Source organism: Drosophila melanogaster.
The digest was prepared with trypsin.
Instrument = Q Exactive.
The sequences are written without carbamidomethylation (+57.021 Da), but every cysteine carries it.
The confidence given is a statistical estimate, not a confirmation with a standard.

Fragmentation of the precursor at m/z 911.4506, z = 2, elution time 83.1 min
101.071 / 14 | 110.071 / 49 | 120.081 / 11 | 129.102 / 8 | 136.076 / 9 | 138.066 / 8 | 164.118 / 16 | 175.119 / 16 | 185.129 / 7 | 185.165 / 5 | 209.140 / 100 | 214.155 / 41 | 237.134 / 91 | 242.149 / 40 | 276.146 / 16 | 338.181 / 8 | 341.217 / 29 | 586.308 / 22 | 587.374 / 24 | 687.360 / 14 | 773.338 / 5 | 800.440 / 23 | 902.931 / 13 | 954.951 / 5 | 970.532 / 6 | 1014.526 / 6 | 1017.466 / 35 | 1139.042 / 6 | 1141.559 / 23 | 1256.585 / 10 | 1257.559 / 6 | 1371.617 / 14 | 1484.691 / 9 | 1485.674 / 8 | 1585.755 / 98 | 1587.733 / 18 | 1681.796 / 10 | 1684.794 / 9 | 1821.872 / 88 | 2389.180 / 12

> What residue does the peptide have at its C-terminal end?
Arginine, symbol R.

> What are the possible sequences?
- HVTIDDYEFDIWIR (confidence 90%)

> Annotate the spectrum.
| m/z | ion |
|---|---|
| 175.119 | y1 |
| 587.374 | y4 |
| 1141.559 | y8 |
| 1256.585 | y9 |
| 1371.617 | y10 |
| 1484.691 | y11 |
| 1585.755 | y12 |
| 1684.794 | y13 |
| 237.134 | b2 |
| 338.181 | b3 |
| 209.140 | a2 |
| 902.931 | p-NH3++ |
| 1821.872 | p |
| 110.071 | immonium H |
| 120.081 | immonium F |
| 136.076 | immonium Y |

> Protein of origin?
MIP05510p (CG12973, Q9VP43), residues 1275 to 1288.